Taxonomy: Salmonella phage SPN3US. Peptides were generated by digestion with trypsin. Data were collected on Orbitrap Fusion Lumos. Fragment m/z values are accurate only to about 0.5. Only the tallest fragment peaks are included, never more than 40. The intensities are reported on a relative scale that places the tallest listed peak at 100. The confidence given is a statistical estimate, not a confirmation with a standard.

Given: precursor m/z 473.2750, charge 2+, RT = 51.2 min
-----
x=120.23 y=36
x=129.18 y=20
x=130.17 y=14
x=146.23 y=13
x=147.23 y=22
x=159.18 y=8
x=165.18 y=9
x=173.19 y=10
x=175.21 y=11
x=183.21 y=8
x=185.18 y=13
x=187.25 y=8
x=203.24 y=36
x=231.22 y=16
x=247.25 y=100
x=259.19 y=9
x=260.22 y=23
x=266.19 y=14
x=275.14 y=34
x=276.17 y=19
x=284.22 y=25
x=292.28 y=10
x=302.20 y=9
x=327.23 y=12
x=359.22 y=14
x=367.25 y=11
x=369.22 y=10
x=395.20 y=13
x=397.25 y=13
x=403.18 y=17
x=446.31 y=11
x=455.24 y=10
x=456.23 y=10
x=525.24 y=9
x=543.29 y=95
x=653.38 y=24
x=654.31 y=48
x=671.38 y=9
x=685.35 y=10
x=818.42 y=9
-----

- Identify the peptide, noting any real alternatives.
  {"[+26.0157]-TFQPSVLK": 0.85, "none of these": 0.15}

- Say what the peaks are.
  {"120.23": "F immonium", "129.18": "y1-18", "147.23": "y1", "247.25": "a2", "260.22": "y2", "275.14": "b2", "359.22": "y3", "403.18": "b3", "446.31": "y4", "543.29": "y5", "653.38": "y6-18", "671.38": "y6", "818.42": "y7"}

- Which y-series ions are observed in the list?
  y1, y2, y3, y4, y5, y6 and y7.

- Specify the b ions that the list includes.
  b2 and b3.